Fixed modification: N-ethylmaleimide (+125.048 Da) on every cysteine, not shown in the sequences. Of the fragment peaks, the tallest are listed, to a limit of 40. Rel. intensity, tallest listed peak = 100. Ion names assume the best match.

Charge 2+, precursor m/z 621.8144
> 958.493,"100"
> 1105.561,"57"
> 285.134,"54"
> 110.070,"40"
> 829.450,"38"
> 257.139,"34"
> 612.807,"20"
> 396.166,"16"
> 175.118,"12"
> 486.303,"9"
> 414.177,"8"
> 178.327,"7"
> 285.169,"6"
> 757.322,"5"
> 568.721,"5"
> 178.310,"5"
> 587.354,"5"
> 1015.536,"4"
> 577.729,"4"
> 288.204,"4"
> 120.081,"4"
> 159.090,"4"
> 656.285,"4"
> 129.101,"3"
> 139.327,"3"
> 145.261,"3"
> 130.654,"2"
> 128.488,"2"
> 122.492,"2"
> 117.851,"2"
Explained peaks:
| m/z | ion |
|---|---|
| 175.118 | y1 |
| 486.303 | y4 |
| 587.354 | y5 |
| 829.450 | y8 |
| 958.493 | y9 |
| 1105.561 | y10 |
| 285.134 | b2 |
| 414.177 | b3 |
| 656.285 | b6 |
| 757.322 | b7 |
| 285.169 | y5-18^2 |
| 396.166 | b3-18 |
| 257.139 | a2 |
| 612.807 | p-18^2 |
| 110.070 | H immonium |
| 120.081 | F immonium |
Proposed sequence: HFEGGQTPLTR (prob. 0.99)
Mods: none
Chemical formula: C54H83N17O17
Theoretical neutral mass: 1241.6153 Da
Error: -0.8 ppm
Explained intensity: 89%
Measured neutral mass: 1241.614 Da
Peptide ends: one end was not made by the enzyme

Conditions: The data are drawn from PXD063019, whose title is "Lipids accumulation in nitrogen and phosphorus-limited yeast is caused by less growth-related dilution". Species in the dataset: Yarrowia lipolytica and Rhodotorula toruloides. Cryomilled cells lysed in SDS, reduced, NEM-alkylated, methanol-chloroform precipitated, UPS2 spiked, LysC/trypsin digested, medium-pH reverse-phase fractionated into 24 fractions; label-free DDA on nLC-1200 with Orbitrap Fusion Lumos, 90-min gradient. Recorded for this sample: strain: IFO0880; material: cells; method: label-free data-dependent acquisition, Orbitrap Fusion Lumos. Protein digestion was performed with trypsin. Fragmentation = HCD.